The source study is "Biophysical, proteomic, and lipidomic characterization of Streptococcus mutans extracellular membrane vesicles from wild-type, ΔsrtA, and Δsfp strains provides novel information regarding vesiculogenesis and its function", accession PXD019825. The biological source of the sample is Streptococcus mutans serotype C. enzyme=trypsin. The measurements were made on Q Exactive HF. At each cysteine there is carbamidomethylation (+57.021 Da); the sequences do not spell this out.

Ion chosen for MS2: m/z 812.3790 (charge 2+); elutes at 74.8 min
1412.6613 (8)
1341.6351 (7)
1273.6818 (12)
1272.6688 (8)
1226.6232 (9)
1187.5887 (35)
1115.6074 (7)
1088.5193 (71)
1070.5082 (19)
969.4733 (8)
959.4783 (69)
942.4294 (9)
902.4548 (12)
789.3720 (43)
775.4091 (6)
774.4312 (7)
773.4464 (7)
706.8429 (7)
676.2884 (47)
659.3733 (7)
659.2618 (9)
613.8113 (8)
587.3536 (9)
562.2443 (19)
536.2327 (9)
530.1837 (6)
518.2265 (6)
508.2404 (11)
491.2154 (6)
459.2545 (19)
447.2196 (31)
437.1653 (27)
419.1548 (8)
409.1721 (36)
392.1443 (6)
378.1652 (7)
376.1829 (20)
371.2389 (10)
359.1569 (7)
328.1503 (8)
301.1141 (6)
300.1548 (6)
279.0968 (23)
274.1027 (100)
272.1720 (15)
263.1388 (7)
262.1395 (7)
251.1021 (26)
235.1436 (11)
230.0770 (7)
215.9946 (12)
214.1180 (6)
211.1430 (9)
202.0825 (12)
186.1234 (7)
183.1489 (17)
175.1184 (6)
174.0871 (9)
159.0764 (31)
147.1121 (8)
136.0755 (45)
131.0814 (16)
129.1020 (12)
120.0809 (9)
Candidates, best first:
* SADYVEGLINDANDK (prob. 0.99)
Molecular formula: C68H106N18O28
Mass error: +0.6 ppm
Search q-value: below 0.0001
Residues the ladder does not order: S1-A2
Labelled peaks:
ion	m/z
y1	147.1121
y2	262.1395
y3	376.1829
y4	447.2196
y5	562.2443
y6	676.2884
y7	789.3720
y8	902.4548
y9	959.4783
y10	1088.5193
y11	1187.5887
b2	159.0764
b3	274.1027
b4	437.1653
b5	536.2327
y1-H2O	129.1020
y3-NH3	359.1569
y6-NH3	659.2618
y10-H2O	1070.5082
b4-H2O	419.1548
b5-H2O	518.2265
a2	131.0814
a4	409.1721
a5	508.2404
int(ND-CO)	202.0825
int(ND)	230.0770
int(YV-CO)	235.1436
int(DY-CO)	251.1021
int(YV)	263.1388
int(DY)	279.0968
int(EGL)	300.1548
int(NDA)	301.1141
int(DYV)	378.1652
imm. Y	136.0755